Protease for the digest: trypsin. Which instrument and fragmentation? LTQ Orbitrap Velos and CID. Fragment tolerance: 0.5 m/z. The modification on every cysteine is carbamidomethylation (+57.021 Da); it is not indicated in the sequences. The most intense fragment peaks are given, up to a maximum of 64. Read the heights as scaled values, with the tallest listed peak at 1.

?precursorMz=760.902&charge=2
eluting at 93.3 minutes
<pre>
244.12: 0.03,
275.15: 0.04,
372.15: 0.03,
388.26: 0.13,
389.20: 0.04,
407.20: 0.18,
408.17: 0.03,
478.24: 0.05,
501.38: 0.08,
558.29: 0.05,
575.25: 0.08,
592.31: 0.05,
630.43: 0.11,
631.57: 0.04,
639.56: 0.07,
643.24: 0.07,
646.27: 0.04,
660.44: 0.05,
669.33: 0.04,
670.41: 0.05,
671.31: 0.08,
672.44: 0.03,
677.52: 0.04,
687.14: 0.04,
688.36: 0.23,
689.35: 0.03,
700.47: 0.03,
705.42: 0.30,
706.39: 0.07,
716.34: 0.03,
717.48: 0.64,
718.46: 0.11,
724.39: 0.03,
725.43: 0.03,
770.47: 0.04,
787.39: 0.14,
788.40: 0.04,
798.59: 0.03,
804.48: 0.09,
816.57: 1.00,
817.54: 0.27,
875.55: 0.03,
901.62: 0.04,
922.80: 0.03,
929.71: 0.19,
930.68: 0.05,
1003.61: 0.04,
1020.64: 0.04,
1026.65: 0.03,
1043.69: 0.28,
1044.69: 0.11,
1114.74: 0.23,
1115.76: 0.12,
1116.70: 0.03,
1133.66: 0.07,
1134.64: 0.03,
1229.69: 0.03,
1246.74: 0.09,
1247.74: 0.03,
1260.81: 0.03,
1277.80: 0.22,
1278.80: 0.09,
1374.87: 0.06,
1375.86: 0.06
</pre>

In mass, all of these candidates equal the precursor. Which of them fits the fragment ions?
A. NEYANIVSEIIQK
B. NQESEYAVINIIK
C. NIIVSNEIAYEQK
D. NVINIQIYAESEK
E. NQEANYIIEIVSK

Best fit: A
Matched b and y ions by option: 22 for A, 6 for B, 4 for C, 1 for D and 6 for E.

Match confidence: 99%
Interpreted peaks: b(2) = 244.12 | y(2) = 275.15 | y(3) = 388.26 | b(3) = 407.20 | b(3) M+1 = 408.17 | b(4) = 478.24 | y(4) = 501.38 | b(5)-NH3 = 575.25 | b(5) = 592.31 | y(5) = 630.43 | y(5) M+1 = 631.57 | y(11)²⁺ = 639.56 | b(6)-NH3 = 688.36 | b(6)-NH3 M+1 = 689.35 | y(6)-NH3 = 700.47 | b(6) = 705.42 | b(6) M+1 = 706.39 | y(6) = 717.48 | y(6) M+1 = 718.46 | b(7)-NH3 = 787.39 | b(7)-NH3 M+1 = 788.40 | y(7)-H2O = 798.59 | b(7) = 804.48 | y(7) = 816.57 | y(7) M+1 = 817.54 | y(8) = 929.71 | y(8) M+1 = 930.68 | b(9)-NH3 = 1003.61 | b(9) = 1020.64 | y(9)-NH3 = 1026.65 | y(9) = 1043.69 | y(9) M+1 = 1044.69 | y(10) = 1114.74 | y(10) M+1 = 1115.76 | b(10) = 1133.66 | b(10) M+1 = 1134.64 | b(11)-NH3 = 1229.69 | b(11) = 1246.74 | b(11) M+1 = 1247.74 | y(11)-NH3 = 1260.81 | y(11) = 1277.80 | y(11) M+1 = 1278.80 | b(12) = 1374.87 | b(12) M+1 = 1375.86